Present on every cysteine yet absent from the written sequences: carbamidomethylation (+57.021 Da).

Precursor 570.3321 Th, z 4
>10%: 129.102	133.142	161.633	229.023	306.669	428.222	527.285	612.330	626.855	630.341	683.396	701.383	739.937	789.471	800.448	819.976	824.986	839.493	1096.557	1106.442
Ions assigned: {"y4": 428.222, "y5 +V": 527.285, "y11++": 626.855, "y12++ +L": 683.396, "y13++ +L": 739.937, "y14++ +V": 789.471, "y15++ +A": 824.986, "b6": 630.341, "b7 +A": 701.383, "b8 +V": 800.448, "b15++": 819.976, "y1-H2O": 129.102, "b6-H2O": 612.330, "b6-H2O++": 306.669}
Match: KTAVETAVLLLRIDDIVSGHK - 0.90
Modifications: none; Error: -2.8 ppm; Explained intensity: 75%; Bonds covered: 8 of 20; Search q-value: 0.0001; From protein: T-complex protein 1 subunit gamma (CCT3, P49368); Taxon: Homo sapiens

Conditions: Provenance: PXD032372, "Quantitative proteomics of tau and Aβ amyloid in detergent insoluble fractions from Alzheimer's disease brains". The sample under study is from Homo sapiens. The sample: material: frontal cortex; clinical group: Alzheimer's disease. Digestion: Lys-N. These are HCD spectra acquired on Orbitrap Eclipse.